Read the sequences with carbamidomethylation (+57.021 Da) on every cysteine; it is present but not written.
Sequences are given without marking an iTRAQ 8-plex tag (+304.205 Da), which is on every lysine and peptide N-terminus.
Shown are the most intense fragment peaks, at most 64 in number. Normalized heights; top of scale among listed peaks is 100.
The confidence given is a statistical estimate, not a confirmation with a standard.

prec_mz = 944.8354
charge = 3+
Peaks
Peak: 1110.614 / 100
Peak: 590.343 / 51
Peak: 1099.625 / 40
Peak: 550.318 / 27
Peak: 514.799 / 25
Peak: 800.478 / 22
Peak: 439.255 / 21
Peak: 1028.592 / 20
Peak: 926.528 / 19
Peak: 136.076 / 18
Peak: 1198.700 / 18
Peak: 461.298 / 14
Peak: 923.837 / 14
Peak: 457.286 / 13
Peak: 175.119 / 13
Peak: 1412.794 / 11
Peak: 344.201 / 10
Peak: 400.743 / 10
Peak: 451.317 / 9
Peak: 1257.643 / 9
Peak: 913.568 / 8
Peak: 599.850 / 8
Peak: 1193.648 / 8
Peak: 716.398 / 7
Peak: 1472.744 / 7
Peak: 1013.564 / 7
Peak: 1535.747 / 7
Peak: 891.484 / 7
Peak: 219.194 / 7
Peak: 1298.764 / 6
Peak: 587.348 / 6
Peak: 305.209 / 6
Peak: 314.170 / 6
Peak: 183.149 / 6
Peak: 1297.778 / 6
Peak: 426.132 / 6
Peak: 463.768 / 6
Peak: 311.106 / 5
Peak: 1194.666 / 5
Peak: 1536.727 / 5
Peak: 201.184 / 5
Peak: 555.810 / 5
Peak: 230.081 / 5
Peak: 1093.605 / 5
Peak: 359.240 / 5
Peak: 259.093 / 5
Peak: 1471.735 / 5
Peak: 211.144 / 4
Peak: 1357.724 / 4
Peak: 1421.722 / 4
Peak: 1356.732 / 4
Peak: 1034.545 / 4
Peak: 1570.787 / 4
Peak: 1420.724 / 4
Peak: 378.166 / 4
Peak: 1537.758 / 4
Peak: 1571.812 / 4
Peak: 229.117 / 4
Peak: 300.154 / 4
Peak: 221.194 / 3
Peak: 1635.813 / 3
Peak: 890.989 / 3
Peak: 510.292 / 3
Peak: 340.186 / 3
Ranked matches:
1. GVQ[+0.9840]PLLDAVVDYM[+15.9949]PSPLEVEAIR (99%)
Mods: deamidation on Q3 and oxidation on M13 | Molecular formula: C120[13C]7H206N29[15N]O40S | Calculated monoisotopic mass: 2831.4934 Da | Mass error: -3.2 ppm | Bond coverage: 17 of 22 | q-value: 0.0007 | Protein match: Elongation factor G, mitochondrial (PHATRDRAFT_11189, B7FVU7) | Position in protein: 296-318 | Neutral mass: 2831.484 Da | Stretches of unproven order: G1-V2, P4-L5, P16-L17, V19-E20, A21-I22
Fragment annotation: y10+ = 1110.61, b3+ = 590.34, b8+ = 1099.63, b5+ = 800.48, int(VQ[+0.9840]PL) = 439.26, b7+ = 1028.59, y8+ = 926.53, imm(Y) = 136.08, b9+ = 1198.70, b2+ = 461.30, y1+ = 175.12, b11+ = 1412.79, y11+ = 1257.64, b6+ = 913.57, y11-CH4SO+ = 1193.65, y6+ = 716.40, y13-CH4SO+ 13C = 1472.74, y9+ = 1013.56, y13+ = 1535.75, y5+ = 587.35, int(VVD) = 314.17, int(PL-CO) = 183.15, b10+ = 1297.78, int(DYM[+15.9949]) = 426.13, y8++ = 463.77, int(YM[+15.9949]) = 311.11, y10++ = 555.81, y10-NH3+ = 1093.61, y3+ = 359.24, y13-CH4SO+ = 1471.74, int(PL) = 211.14, y12+ 13C = 1421.72, y12+ = 1420.72, int(VDY) = 378.17, int(VQ[+0.9840]) = 229.12, int(LDA) = 300.15, int(PLLDA) = 510.29, int(Q[+0.9840]PL) = 340.19

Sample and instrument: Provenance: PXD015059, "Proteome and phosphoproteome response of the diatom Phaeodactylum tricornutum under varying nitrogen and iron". The sample derives from Phaeodactylum tricornutum. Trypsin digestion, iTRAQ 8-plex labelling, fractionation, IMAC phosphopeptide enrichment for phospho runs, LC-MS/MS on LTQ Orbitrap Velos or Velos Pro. The sample: material: cells. The protease here was trypsin. These spectra were measured on LTQ Orbitrap Velos.